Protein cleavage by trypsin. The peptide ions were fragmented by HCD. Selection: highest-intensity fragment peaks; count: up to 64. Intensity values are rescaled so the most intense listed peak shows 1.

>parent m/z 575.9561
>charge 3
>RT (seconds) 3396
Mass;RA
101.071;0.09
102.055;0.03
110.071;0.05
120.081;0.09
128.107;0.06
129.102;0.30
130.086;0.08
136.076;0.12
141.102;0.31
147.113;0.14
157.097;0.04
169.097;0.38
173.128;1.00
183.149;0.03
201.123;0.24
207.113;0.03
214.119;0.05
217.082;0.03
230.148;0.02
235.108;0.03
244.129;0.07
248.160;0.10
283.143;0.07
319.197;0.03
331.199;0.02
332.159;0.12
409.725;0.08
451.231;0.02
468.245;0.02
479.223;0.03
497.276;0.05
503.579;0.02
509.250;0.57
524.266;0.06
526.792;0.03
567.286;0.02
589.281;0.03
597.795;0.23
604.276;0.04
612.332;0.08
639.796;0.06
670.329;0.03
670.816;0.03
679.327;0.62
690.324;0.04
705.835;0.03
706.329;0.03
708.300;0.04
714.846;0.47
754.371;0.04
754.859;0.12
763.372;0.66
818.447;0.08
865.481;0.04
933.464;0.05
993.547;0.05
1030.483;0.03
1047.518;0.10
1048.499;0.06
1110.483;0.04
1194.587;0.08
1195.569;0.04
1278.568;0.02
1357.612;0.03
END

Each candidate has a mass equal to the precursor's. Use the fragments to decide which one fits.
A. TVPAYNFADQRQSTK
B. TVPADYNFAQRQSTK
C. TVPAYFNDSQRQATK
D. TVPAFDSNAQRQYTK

C
b and y ion matches: 9 for A, 8 for B, 13 for C and 6 for D.

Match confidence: 99%
Annotation: 147.113 = y1, 248.160 = y2, 319.197 = y3, 818.447 = y7, 409.725 = y7++, 1047.518 = y9, 524.266 = y9++, 1194.587 = y10, 597.795 = y10++, 679.327 = y11++, 714.846 = y12++, 763.372 = y13++, 509.250 = y13+++, 201.123 = b2, 129.102 = y1-H2O, 130.086 = y1-NH3, 230.148 = y2-H2O, 1030.483 = y9-NH3, 589.281 = y10-NH3++, 670.816 = y11-NH3++, 705.835 = y12-H2O++, 706.329 = y12-NH3++, 754.371 = y13-H2O++, 754.859 = y13-NH3++, 173.128 = a2, 141.102 = internal-PA-CO, 169.097 = internal-PA, 207.113 = internal-AY-CO, 235.108 = internal-AY, 332.159 = internal-PAY, 708.300 = internal-PAYFND, 101.071 = immonium Q, 120.081 = immonium F, 136.076 = immonium Y